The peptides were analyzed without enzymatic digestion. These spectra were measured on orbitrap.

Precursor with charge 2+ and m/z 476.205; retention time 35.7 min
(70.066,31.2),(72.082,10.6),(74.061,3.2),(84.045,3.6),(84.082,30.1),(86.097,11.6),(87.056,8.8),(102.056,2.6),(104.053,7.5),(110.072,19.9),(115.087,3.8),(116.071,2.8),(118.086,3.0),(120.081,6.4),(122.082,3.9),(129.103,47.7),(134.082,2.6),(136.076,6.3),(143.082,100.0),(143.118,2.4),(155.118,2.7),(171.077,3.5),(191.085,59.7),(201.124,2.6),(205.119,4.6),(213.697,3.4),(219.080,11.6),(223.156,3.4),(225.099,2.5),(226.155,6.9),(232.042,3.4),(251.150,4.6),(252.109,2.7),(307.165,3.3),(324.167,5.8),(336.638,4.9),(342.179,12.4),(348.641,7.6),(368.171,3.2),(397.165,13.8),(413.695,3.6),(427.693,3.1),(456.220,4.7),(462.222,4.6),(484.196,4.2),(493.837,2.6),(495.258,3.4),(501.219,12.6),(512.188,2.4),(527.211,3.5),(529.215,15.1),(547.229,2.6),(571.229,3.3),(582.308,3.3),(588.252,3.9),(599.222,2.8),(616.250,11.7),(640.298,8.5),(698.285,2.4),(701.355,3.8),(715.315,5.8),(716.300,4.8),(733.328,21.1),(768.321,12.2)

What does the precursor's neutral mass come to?
In daltons, 950.395, from (m/z − 1.00728) × 2.

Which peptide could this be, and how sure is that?
SMGGYNHSV 0.99

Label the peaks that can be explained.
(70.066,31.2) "?",(72.082,10.6) "immonium V",(74.061,3.2) "?",(84.045,3.6) "?",(84.082,30.1) "?",(86.097,11.6) "?",(87.056,8.8) "immonium N",(102.056,2.6) "?",(104.053,7.5) "immonium M",(110.072,19.9) "immonium H",(115.087,3.8) "?",(116.071,2.8) "?",(118.086,3.0) "y1",(120.081,6.4) "?",(122.082,3.9) "?",(129.103,47.7) "?",(134.082,2.6) "?",(136.076,6.3) "immonium Y",(143.082,100.0) "?",(143.118,2.4) "?",(155.118,2.7) "?",(171.077,3.5) "?",(191.085,59.7) "a2",(201.124,2.6) "?",(205.119,4.6) "y2",(213.697,3.4) "?",(219.080,11.6) "b2",(223.156,3.4) "?",(225.099,2.5) "?",(226.155,6.9) "?",(232.042,3.4) "?",(251.150,4.6) "?",(252.109,2.7) "?",(307.165,3.3) "?",(324.167,5.8) "y3-H2O",(336.638,4.9) "?",(342.179,12.4) "y3",(348.641,7.6) "?",(368.171,3.2) "?",(397.165,13.8) "?",(413.695,3.6) "?",(427.693,3.1) "?",(456.220,4.7) "y4",(462.222,4.6) "?",(484.196,4.2) "?",(493.837,2.6) "?",(495.258,3.4) "?",(501.219,12.6) "?",(512.188,2.4) "?",(527.211,3.5) "?",(529.215,15.1) "?",(547.229,2.6) "?",(571.229,3.3) "?",(582.308,3.3) "?",(588.252,3.9) "?",(599.222,2.8) "?",(616.250,11.7) "?",(640.298,8.5) "?",(698.285,2.4) "?",(701.355,3.8) "?",(715.315,5.8) "y7-H2O",(716.300,4.8) "y7-NH3",(733.328,21.1) "y7",(768.321,12.2) "?"